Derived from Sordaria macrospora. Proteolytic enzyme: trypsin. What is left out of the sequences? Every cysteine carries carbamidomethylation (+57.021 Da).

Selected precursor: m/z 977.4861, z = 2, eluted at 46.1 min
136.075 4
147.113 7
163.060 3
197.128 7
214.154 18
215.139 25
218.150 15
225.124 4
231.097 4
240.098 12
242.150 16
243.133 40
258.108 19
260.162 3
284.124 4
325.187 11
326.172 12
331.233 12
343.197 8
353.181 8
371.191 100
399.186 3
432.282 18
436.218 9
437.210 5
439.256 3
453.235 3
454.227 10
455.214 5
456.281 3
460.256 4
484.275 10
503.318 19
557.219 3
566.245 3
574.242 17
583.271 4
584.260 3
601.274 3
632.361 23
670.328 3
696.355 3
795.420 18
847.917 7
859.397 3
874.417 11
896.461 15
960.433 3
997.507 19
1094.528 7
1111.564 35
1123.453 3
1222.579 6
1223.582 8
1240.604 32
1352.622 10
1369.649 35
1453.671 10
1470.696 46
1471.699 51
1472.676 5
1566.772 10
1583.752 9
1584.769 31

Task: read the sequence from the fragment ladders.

The precursor's neutral mass is 1952.958 Da, given m/z 977.4861 and charge 2+.

y series, read from the C-terminus, beginning at water plus a proton (19.018):
y1 147.113: +128.095 = K
y2 218.150: +71.037 = A
y3 331.233: +113.083 = L/I
y4 432.282: +101.049 = T
y5 503.318: +71.036 = A
y6 632.361: +129.043 = E
y7 795.420: +163.059 = Y
y8 896.461: +101.041 = T
y9 997.507: +101.046 = T
y10 1111.564: +114.057 = N
y11 1240.604: +129.040 = E
y12 1369.649: +129.045 = E
y13 1470.696: +101.047 = T
Spacing between the final y ion and MH+: 483.27 = an unresolved gap

Stepping through the b ions from the N-terminus, beginning from a proton (1.007):
b2 243.133: +242.126 = perhaps E + L/I, or K + N (order unknown)
b3 371.191: +128.058 = Q
b4 484.275: +113.084 = L/I

Sequence with mass gaps: <242.126>QLTEENTTYEATLAK. Mass does not tell L from I, so L stands for either.

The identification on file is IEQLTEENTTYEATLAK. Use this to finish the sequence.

242.126 = IE (calculated 242.127)
Its calculated mass is 1952.958 Da, and the precursor gives 1952.958.

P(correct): 99%
Peak annotations: imm Y at 136.075, y1 at 147.113, int(QL-CO) at 214.154, a2 at 215.139, y2 at 218.150, b2-H2O at 225.124, int(TE) at 231.097, int(EQ-H2O) at 240.098, int(QL) at 242.150, b2 at 243.133, int(EQ) at 258.108, y3 at 331.233, a3 at 343.197, b3-H2O at 353.181, b3 at 371.191, y4 at 432.282, a4 at 456.281, b4 at 484.275, y5 at 503.318, y6 at 632.361, b6-H2O at 696.355, y7 at 795.420, y15-NH3(2+) at 847.917, y8 at 896.461, y9 at 997.507, y10-NH3 at 1094.528, y10 at 1111.564, y11-H2O at 1222.579, y11-NH3 at 1223.582, y11 at 1240.604, y12-NH3 at 1352.622, y12 at 1369.649, y13-NH3 at 1453.671, y13 at 1470.696, y13 M+1 at 1471.699